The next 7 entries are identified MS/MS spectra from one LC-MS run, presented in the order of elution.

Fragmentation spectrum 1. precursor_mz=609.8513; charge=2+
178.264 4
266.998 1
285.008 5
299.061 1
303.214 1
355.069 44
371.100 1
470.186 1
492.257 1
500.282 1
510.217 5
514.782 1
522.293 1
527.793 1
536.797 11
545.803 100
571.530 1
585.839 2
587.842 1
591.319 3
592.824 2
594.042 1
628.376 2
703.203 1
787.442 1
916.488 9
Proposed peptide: STFRVPVERK
Certainty: 0.90
Modifications: none
Calculated mass: 1217.6881 Da
Error: -0.0 ppm
Source protein: Ceruloplasmin (CP, P00450)
Matched peaks: b9++ at 536.797; b8 at 916.488; b5 at 591.319; y5 at 628.376; b4 at 492.257; b7 at 787.442; b9-H2O++ at 527.793; y2 at 303.214

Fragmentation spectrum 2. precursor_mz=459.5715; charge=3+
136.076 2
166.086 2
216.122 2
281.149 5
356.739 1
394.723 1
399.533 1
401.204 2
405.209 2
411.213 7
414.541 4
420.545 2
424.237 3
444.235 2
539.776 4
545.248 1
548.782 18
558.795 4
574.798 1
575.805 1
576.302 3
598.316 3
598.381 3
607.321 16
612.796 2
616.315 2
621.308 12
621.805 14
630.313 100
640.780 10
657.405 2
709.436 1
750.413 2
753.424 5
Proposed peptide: YPFHKQPPTYV
Certainty: 0.99
Modifications: none
Calculated mass: 1375.6925 Da
Error: +0.1 ppm
Source protein: Lipase maturation factor 2 (LMF2, Q9BU23)
Matched peaks: b10++ at 630.313; b9++ at 548.782; y10++ at 607.321; b10-NH3++ at 621.805; b10-H2O++ at 621.308; y2 at 281.149; y9++ at 558.795; b9-H2O++ at 539.776; y5 at 576.302; y10-H2O++ at 598.316; immonium Y at 136.076; b6++ at 401.204; b4 at 545.248

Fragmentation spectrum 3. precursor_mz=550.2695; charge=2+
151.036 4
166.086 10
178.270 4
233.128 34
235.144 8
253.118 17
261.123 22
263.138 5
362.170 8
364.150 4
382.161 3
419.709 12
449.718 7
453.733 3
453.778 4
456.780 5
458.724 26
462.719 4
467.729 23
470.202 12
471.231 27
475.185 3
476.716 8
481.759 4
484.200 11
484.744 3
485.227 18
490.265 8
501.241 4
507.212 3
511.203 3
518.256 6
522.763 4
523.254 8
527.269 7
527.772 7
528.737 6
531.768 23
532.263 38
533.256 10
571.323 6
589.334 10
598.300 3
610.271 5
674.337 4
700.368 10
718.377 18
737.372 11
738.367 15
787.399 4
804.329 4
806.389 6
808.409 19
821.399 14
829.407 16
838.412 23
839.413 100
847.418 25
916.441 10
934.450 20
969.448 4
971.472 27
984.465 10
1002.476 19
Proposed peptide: PYTKVEESF
Certainty: 0.99
Modifications: none
Calculated mass: 1098.5233 Da
Error: +1.0 ppm
Source protein: Dol-P-Man:Man(7)GlcNAc(2)-PP-Dol alpha-1,6-mannosyltransferase (ALG12, Q9BV10)
Matched peaks: y7 at 839.413; a2 at 233.128; b8-H2O++ at 458.724; b7 at 847.418; b8++ at 467.729; b2 at 261.123; b8 at 934.450; y8 at 1002.476; b6 at 718.377; y2 at 253.118; b7-H2O at 829.407; y6 at 738.367; y7-H2O at 821.399; b5 at 589.334; b8-H2O at 916.441; y1 at 166.086; b6-H2O at 700.368; y8-H2O at 984.465; b4 at 490.265; b3 at 362.170; b5-H2O at 571.323; y5 at 610.271; y3-H2O at 364.150; y3 at 382.161; y4 at 511.203

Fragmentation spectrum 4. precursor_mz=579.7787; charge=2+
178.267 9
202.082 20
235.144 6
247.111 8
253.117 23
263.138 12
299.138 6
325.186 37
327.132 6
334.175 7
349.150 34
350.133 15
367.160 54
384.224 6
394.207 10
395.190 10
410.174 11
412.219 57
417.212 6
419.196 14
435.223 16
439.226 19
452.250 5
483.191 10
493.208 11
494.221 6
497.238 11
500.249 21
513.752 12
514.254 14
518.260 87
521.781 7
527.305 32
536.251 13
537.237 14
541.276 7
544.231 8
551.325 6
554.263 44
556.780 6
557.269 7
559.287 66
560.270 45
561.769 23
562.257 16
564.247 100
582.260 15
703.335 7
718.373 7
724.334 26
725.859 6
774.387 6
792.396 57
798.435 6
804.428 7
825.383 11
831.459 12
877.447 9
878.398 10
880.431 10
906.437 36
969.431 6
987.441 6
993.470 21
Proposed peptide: VYATM(ox)PINSF
Certainty: 0.99
Modifications: oxidation on M5
Calculated mass: 1157.5427 Da
Error: +0.1 ppm
Source protein: Zinc finger protein 148 (ZNF148, Q9UQR1)
Matched peaks: b5-H2O at 564.247; b5-CH4SO at 518.260; y5-H2O at 559.287; int PINS at 412.219; b7 at 792.396; y3 at 367.160; y5-NH3 at 560.270; a5 at 554.263; int PIN at 325.186; b8 at 906.437; y3-H2O at 349.150; y6 at 724.334; y2 at 253.117; b9 at 993.470; int NS at 202.082; b4 at 435.223; y3-NH3 at 350.133; b5 at 582.260; b2 at 263.138; y7 at 825.383; y8-H2O at 878.398; int YATM(ox) at 483.191; b3 at 334.175; a2 at 235.144; b4-H2O at 417.212; b7-H2O at 774.387

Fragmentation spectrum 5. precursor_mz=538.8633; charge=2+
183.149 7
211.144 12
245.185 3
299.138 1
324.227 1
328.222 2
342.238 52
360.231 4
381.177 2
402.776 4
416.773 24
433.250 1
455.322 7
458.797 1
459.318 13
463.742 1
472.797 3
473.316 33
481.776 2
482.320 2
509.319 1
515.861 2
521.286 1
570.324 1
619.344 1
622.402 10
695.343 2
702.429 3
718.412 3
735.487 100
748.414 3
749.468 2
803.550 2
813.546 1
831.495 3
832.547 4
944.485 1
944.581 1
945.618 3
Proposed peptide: IPRAALLPLL
Certainty: 0.95
Modifications: none
Calculated mass: 1075.7118 Da
Error: +0.3 ppm
Source protein: Serine protease HTRA1 (HTRA1, Q92743)
Matched peaks: b7 at 735.487; y3 at 342.238; b9++ at 473.316; b8++ at 416.773; b2 at 211.144; b6 at 622.402; y4 at 455.322; a2 at 183.149; b9 at 945.618; y2 at 245.185; y9++ at 482.320; y3-H2O at 324.227; b5 at 509.319

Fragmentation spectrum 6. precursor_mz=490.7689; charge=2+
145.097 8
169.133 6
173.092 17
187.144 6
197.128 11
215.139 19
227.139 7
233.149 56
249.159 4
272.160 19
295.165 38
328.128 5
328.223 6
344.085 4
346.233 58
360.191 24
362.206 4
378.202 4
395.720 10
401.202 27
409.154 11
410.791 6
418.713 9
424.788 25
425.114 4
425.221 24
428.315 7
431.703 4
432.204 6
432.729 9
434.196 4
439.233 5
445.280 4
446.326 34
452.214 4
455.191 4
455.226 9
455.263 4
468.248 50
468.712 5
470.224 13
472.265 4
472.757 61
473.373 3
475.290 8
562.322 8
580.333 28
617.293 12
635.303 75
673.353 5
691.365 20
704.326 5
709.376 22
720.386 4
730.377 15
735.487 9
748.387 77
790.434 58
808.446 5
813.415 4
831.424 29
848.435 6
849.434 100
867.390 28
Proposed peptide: TAVESFLTI
Certainty: 0.99
Modifications: none
Calculated mass: 979.5226 Da
Error: +0.6 ppm
Source protein: Saccharopine dehydrogenase-like oxidoreductase (SCCPDH, Q8NBX0)
Matched peaks: b8 at 849.434; b7 at 748.387; b6 at 635.303; y3 at 346.233; y7-H2O at 790.434; y2 at 233.149; b8-H2O at 831.424; y5 at 580.333; b4 at 401.202; y6 at 709.376; y6-H2O at 691.365; y2-H2O at 215.139; b3 at 272.160; b2 at 173.092; b7-H2O at 730.377; b5-H2O at 470.224; b6-H2O at 617.293; y5-H2O at 562.322; a2 at 145.097; y4-H2O at 475.290; y3-H2O at 328.223; y7 at 808.446; int FLT at 362.206

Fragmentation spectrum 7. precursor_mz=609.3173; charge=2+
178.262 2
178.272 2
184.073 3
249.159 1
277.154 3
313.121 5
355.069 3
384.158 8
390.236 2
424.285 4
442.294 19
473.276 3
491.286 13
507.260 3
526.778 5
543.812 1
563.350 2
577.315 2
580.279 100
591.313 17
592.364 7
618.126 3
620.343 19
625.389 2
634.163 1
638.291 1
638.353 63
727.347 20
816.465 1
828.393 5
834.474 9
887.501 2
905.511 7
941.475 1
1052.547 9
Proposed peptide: IYLTFPVAM(ox)F
Certainty: 0.99
Modifications: oxidation on M9
Calculated mass: 1216.6202 Da
Error: -0.1 ppm
Source protein: Protein PET100 homolog, mitochondrial (PET100, P0DJ07)
Matched peaks: y5 at 580.279; b5 at 638.353; y6 at 727.347; b5-H2O at 620.343; b4 at 491.286; b7 at 834.474; b9 at 1052.547; y3 at 384.158; b8 at 905.511; y2 at 313.121; y7 at 828.393; b4-H2O at 473.276; b2 at 277.154; b3 at 390.236; b8-H2O at 887.501; precursor-CH4SO++ at 577.315; a2 at 249.159; y8 at 941.475; b7-H2O at 816.465

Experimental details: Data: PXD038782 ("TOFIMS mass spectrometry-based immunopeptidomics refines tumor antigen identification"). Sampled organism(s): Homo sapiens. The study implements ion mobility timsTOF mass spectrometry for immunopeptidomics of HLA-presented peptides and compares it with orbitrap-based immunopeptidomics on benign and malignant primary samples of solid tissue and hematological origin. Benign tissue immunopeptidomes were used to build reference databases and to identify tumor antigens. Conditions of this sample: extract: HLA ligand immunoaffinity purification; method: Orbitrap Fusion Lumos DDA. The peptides went into the measurement without being digested by a protease. The fragmentation method was CID.